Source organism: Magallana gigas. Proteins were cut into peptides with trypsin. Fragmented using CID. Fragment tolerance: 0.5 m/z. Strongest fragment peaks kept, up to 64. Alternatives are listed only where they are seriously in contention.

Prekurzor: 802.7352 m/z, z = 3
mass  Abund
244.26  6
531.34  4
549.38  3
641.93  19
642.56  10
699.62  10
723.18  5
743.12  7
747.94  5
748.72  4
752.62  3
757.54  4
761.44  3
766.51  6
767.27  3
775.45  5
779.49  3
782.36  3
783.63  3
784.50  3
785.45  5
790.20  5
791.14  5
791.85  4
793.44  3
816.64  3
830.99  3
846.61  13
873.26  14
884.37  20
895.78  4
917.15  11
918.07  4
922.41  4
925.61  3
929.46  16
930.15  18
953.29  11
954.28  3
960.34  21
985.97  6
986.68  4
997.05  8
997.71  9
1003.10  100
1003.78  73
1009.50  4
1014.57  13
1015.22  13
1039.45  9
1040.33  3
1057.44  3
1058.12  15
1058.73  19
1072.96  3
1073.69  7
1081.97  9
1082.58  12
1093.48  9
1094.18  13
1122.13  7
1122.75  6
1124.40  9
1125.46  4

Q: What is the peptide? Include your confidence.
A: YGASGIILFSDPKDYTYGVDPK (confident)

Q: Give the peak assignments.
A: y2 = 244.26, b6-H2O = 531.34, b6 = 549.38, y11^2 = 641.93, y12^2 = 699.62, y7-H2O = 761.44, b8 = 775.45, y7 = 779.49, y14^2 = 816.64, y15^2 = 873.26, b9 = 922.41, y16^2 = 929.46, y17^2 = 985.97, b10 = 1009.50, y18^2 = 1014.57, y9-H2O = 1039.45, y9-H2O M+1 = 1040.33, y9 = 1057.44, y19^2 = 1058.12, b20^2 = 1081.97, y20^2 = 1093.48, b11 = 1124.40, b11 M+1 = 1125.46

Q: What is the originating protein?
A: glutamate carboxypeptidase II (A0A8W8I032), residues 236 to 257; the same sequence is also encoded elsewhere (other genes: 3).

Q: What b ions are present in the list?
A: b6, b8, b9, b10, b11 and b20.

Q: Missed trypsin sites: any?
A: The chain stayed uncut after K13, which makes 1.

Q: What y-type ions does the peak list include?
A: y2, y7, y9, y11, y12, y14, y15, y16, y17, y18, y19 and y20.